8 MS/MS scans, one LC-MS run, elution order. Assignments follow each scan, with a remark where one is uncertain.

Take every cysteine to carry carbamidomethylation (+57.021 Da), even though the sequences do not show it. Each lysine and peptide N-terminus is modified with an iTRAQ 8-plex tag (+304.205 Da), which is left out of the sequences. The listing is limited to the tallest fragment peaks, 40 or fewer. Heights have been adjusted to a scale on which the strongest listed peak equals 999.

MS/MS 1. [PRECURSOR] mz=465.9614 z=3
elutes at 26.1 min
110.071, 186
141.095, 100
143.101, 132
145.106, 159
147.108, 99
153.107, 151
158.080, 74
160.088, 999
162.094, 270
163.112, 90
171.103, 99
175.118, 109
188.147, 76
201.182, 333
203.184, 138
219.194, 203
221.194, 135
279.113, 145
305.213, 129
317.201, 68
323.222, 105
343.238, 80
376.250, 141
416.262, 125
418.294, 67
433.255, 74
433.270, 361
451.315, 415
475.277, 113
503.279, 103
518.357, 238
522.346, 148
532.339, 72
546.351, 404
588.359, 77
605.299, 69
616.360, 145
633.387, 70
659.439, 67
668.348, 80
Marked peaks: 305.213: cleaved tag, 317.201: y3-NH3^2, 376.250: b1, 433.270: b2, 451.315: y1, 518.357: a3, 522.346: y2, 546.351: b3, 633.387: y3-NH3, 659.439: b4
Sequences that fit:
- AGLLSQAK, probability 99%
Calculated monoisotopic mass: 1394.8707 Da
Intensity explained: 31%
Protein's organism: Mus musculus
Measured neutral mass: 1394.862 Da

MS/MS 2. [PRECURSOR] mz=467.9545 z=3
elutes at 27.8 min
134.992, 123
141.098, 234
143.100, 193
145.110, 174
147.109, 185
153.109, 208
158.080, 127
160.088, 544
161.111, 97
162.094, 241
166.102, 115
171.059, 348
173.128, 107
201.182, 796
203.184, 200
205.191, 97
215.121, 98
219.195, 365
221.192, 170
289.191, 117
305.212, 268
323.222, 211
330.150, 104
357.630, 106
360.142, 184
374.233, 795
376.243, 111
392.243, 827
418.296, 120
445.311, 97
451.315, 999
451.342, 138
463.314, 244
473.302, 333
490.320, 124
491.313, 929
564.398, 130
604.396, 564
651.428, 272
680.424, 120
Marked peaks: 305.212: cleaved tag, 392.243: b1, 451.315: y1, 463.314: a2, 473.302: b2-H2O, 491.313: b2, 564.398: y2, 604.396: b3, 651.428: y3
Sequences that fit:
- SVLM[+15.9949]SLK, probability 99%
Calculated monoisotopic mass: 1400.8522 Da
Intensity explained: 41%
Protein's organism: Mus musculus
Measured neutral mass: 1400.842 Da

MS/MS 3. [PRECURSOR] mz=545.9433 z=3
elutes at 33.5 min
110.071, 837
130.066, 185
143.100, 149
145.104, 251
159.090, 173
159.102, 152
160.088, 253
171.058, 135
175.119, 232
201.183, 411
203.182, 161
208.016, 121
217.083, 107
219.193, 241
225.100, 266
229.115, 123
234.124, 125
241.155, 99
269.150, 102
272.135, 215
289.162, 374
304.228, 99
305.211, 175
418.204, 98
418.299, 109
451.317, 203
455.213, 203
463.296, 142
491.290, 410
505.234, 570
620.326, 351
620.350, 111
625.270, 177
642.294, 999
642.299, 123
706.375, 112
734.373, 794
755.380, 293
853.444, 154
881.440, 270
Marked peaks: 110.071: imm. H, 159.090: imm. W, 175.119: y1, 217.083: internal SE, 272.135: y2-NH3, 289.162: y2, 305.211: cleaved tag, 418.204: y3, 463.296: a1, 491.290: b1, 505.234: y4, 620.326: b2, 625.270: y5-NH3, 642.294: y5, 706.375: a3, 734.373: b3, 755.380: y6, 853.444: a4, 881.440: b4
Sequences that fit:
- WENFIHSENR, probability 99%
Calculated monoisotopic mass: 1634.8108 Da
Intensity explained: 64%
Measured neutral mass: 1634.808 Da

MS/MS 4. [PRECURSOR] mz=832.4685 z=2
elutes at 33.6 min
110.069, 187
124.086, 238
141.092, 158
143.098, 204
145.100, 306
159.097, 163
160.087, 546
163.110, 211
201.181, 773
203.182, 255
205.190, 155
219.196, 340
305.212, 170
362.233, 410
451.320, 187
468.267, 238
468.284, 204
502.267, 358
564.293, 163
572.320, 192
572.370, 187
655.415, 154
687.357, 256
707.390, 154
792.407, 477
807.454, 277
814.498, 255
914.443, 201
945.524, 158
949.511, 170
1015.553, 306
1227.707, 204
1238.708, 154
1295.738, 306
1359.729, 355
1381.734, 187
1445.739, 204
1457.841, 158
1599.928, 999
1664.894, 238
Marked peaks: 305.212: cleaved tag, 362.233: b1, 451.320: y1, 572.370: b3, 814.498: y4, 945.524: y5, 949.511: b6-CH4SO, 1238.708: y8-CH4SO
Sequences that fit:
- GPLM[+15.9949]MYISK, probability 75%
- GPLMM[+15.9949]YISK, probability 15%
Too few site-determining ions to place the modification firmly.
Protein's organism: Mus musculus
Measured neutral mass: 1662.922 Da

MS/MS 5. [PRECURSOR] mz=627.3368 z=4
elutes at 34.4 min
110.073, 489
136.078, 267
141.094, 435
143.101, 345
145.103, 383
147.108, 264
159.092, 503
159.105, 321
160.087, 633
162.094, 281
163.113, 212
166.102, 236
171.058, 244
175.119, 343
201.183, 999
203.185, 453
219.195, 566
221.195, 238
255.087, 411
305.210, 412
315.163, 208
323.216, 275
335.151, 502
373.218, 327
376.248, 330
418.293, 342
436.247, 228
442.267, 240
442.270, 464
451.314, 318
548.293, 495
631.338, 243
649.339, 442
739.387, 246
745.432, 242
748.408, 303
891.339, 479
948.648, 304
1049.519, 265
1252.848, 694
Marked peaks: 159.092: imm. W, 305.210: cleaved tag, 451.314: y1, 548.293: b2, 649.339: b3, 748.408: b4, 1049.519: b6
Sequences that fit:
- QDTVWDIEEVPRPEGK, probability 90%
Calculated monoisotopic mass: 2505.3325 Da
Intensity explained: 18%
Protein's organism: Mus musculus
Measured neutral mass: 2505.318 Da

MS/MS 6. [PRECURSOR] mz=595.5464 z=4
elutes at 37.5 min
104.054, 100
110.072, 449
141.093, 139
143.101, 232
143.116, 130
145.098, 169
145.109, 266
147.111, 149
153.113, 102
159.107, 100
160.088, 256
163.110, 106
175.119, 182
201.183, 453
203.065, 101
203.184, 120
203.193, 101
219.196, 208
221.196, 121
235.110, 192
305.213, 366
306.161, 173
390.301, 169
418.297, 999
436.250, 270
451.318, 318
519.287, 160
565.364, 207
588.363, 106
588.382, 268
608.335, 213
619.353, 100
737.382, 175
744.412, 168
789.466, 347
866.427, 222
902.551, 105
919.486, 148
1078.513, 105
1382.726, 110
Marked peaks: 104.054: imm. M, 175.119: y1, 305.213: cleaved tag, 306.161: y2, 436.250: b1, 519.287: b2-H2O, 608.335: b3, 737.382: b4, 866.427: b5, 1382.726: y9
Sequences that fit:
- MTAEEMASDELKEMR, probability 99%
Calculated monoisotopic mass: 2378.1741 Da
Intensity explained: 23%
Protein's organism: Mus musculus
Measured neutral mass: 2378.156 Da

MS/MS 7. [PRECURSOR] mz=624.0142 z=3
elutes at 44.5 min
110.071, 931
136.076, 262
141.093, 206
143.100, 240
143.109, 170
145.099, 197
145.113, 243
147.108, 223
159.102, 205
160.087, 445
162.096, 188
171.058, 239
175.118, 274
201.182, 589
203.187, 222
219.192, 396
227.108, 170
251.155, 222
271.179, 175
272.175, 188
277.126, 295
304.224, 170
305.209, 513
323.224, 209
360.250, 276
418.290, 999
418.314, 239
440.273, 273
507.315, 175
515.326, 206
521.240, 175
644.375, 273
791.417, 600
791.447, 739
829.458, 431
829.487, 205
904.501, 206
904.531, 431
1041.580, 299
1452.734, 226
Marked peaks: 110.071: imm. H, 175.118: y1, 271.179: y2-NH3, 305.209: cleaved tag, 418.290: b1, 515.326: y4, 644.375: y5, 791.447: y6, 829.458: b5, 904.531: y7, 1041.580: y8, 1452.734: y12
Sequences that fit:
- IPEGQHLFENLLR, probability 99%
Calculated monoisotopic mass: 1869.0415 Da
Intensity explained: 43%
Protein's organism: Mus musculus
Measured neutral mass: 1869.021 Da

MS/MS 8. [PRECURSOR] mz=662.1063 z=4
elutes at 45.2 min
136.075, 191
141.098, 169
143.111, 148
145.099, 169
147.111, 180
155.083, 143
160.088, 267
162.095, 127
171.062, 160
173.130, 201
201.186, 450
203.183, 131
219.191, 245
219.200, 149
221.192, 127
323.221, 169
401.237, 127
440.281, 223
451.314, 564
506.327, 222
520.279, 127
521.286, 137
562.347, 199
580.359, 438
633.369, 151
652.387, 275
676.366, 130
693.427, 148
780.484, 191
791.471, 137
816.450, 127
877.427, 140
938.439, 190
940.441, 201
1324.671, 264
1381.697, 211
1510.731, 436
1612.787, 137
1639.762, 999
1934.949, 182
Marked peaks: 451.314: y1, 562.347: y2-H2O, 580.359: y2, 652.387: y9-H2O^2, 780.484: y4, 1324.671: b8, 1381.697: b9, 1510.731: b10, 1639.762: b11, 1934.949: b14-H2O
Sequences that fit:
- EFRETVEEGEEIISLEK, probability 90%
Calculated monoisotopic mass: 2644.4057 Da
Intensity explained: 42%
Protein's organism: Mus musculus
Measured neutral mass: 2644.396 Da

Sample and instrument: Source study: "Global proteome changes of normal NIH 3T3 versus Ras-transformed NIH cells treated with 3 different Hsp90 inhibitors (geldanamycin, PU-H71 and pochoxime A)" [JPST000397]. Organism(s): Mus musculus. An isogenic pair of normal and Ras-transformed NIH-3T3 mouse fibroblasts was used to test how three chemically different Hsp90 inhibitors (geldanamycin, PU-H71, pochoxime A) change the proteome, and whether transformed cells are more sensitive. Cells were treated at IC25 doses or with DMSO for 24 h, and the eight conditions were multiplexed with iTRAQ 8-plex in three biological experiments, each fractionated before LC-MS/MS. Recorded for this sample: material: cultured fibroblast cells; time: 24 h treatment; medium: DMEM with 10% fetal bovine serum; mixed in run: normal NIH-3T3 and Ras-transformed NIH-3T3 cells treated with vehicle (DMSO), geldanamycin, PU-H71 or pochoxime A. Proteolytic enzyme: trypsin. MS/MS acquired on TripleTOF 5600.